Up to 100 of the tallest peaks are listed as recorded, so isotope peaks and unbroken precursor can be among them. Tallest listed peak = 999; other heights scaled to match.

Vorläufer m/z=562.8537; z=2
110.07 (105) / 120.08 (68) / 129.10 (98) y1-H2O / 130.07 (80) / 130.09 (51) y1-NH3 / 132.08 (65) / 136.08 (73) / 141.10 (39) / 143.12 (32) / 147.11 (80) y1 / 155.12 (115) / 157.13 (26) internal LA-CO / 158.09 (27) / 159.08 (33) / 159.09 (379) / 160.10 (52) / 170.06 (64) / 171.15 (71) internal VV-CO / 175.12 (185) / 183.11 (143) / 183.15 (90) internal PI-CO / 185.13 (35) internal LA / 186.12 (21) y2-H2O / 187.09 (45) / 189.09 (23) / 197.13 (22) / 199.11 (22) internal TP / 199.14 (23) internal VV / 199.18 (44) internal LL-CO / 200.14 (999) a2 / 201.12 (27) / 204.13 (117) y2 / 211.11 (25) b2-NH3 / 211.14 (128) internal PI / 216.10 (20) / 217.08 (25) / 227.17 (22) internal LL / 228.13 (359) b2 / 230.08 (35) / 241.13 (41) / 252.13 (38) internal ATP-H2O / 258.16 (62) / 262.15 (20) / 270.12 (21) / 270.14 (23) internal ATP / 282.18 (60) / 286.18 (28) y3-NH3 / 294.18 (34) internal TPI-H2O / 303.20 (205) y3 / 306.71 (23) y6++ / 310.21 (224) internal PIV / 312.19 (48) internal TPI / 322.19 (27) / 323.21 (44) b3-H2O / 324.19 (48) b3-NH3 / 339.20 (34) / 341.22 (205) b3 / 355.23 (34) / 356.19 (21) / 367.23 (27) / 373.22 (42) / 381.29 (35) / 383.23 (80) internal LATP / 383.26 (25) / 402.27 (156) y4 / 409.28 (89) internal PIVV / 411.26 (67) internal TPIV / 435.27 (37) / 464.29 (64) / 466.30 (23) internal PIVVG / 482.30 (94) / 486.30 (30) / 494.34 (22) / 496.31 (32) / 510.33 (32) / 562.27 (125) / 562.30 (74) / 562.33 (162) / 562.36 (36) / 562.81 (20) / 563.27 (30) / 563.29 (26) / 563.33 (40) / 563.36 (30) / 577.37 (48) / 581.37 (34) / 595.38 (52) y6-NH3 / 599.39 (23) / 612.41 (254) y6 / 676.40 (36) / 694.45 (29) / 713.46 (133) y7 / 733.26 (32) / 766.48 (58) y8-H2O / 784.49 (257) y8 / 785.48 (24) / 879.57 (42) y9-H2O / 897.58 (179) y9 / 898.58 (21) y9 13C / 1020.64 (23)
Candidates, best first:
  NLLATPIVVGK, 99%
Mods: none | Mass error: -3.2 ppm | Explained intensity: 59% | Cleavages seen: 8 of 10 | Protein match: Cone cGMP-specific 3',5'-cyclic phosphodiesterase subunit alpha' (PDE6C, P51160) | Taxon: Homo sapiens | Neutral mass: 1123.693 Da

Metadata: Organism(s): Homo sapiens. Protease: trypsin. Acquired with HCD fragmentation.